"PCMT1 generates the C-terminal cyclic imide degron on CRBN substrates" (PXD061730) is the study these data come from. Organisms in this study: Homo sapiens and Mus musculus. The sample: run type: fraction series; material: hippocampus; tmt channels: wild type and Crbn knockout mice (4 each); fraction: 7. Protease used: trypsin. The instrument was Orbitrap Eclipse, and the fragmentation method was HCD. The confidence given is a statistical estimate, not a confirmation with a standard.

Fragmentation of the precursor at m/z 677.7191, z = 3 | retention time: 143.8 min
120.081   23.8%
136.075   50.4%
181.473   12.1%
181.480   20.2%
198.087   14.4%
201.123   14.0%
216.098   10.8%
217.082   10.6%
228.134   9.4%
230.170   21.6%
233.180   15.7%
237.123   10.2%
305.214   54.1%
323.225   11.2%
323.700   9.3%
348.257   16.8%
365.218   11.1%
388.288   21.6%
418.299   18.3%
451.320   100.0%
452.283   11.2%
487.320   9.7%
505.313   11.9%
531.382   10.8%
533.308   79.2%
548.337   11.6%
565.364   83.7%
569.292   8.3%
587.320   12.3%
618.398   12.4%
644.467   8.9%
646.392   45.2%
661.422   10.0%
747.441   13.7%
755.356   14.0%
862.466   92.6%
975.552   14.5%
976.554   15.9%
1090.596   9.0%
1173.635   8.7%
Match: [TMTpro]-PMLTDLNTYLNK[TMTpro] (confidence 99%)
Molecular formula: C79[13C]14H153N17[15N]4O26S
Calculated mass: 2030.1367 Da
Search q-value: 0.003
Observed mass: 2030.135 Da
Order not fixed by the main ion series: P1-M2, N7-L10
Fragment ions: 136.075 imm(Y), 198.087 NT-H2O internal, 216.098 NT internal, 217.082 TD internal, 228.134 LN internal, 305.214 intact tag, 451.320 y1+, 505.313 a2+, 533.308 b2+, 548.337 y2-NH3+, 565.364 y2+, 618.398 a3+, 646.392 b3+, 661.422 y3-NH3+, 747.441 b4+, 862.466 b5+, 975.552 b6+, 976.554 b6+ isotope